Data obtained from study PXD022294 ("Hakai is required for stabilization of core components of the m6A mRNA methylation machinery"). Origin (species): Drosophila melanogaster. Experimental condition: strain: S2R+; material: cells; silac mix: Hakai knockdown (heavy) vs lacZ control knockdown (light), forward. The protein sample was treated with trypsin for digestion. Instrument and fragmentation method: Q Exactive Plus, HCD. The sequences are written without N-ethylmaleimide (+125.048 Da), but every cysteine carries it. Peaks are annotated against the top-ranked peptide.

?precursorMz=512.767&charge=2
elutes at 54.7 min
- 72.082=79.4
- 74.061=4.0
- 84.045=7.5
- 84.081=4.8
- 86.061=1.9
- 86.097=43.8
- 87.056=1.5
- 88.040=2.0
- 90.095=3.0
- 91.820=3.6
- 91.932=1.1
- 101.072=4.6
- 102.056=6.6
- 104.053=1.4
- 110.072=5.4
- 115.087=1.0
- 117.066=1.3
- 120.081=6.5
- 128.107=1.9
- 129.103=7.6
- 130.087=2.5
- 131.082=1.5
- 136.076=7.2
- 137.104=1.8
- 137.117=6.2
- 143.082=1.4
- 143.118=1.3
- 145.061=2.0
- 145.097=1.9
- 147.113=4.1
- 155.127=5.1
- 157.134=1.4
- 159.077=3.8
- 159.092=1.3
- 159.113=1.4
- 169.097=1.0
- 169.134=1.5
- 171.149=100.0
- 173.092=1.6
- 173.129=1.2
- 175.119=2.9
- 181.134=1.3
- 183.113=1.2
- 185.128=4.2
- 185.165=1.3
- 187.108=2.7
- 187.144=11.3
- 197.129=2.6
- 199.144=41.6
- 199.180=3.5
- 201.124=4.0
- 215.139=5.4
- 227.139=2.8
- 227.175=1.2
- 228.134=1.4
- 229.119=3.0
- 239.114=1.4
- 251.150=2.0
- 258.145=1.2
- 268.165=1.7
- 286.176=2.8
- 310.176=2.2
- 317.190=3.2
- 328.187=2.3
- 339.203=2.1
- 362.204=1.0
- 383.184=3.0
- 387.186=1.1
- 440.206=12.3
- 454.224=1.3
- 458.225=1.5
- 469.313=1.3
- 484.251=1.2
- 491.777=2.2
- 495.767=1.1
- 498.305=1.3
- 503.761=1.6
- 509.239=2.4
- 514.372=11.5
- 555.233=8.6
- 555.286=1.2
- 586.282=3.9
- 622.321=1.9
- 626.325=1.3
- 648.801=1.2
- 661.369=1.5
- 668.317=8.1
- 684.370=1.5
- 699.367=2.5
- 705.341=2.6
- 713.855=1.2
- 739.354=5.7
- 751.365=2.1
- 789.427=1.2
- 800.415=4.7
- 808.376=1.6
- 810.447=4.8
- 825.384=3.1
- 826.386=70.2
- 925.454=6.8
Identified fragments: 155.127 (y1 +K[+8.0142]), 383.184 (y2 +C), 440.206 (y3 +G), 555.233 (y4 +D), 668.317 (y5 +I), 739.354 (y6 +A), 826.386 (y7 +S), 925.454 (y8 +V), 199.144 (b2 +VV), 286.176 (b3 +S), 137.117 (y1-H2O), 808.376 (y7-H2O), 454.224 (y8-H2O^2+), 181.134 (b2-H2O), 268.165 (b3-H2O), 339.203 (b4-H2O), 171.149 (a2), 503.761 (parent-H2O^2+), 131.082 (internal SA-CO), 157.134 (internal AI-CO), 159.077 (internal SA), 159.113 (internal VS-CO), 169.097 (internal VS-H2O), 185.128 (internal AI), 187.108 (internal VS), 201.124 (internal ID-CO), 229.119 (internal ID), 258.145 (internal VSA), 387.186 (internal SAID), 72.082 (imm(V)), 86.097 (imm(L/I)), 88.040 (imm(D))
Proposed peptide: VVSAIDGCK[+8.0142] [very strong, 99%]
Modifications: a heavy SILAC label on K9
Bond coverage: 8 of 8
Measured neutral mass: 1023.519 Da
Residues the ladder does not order: none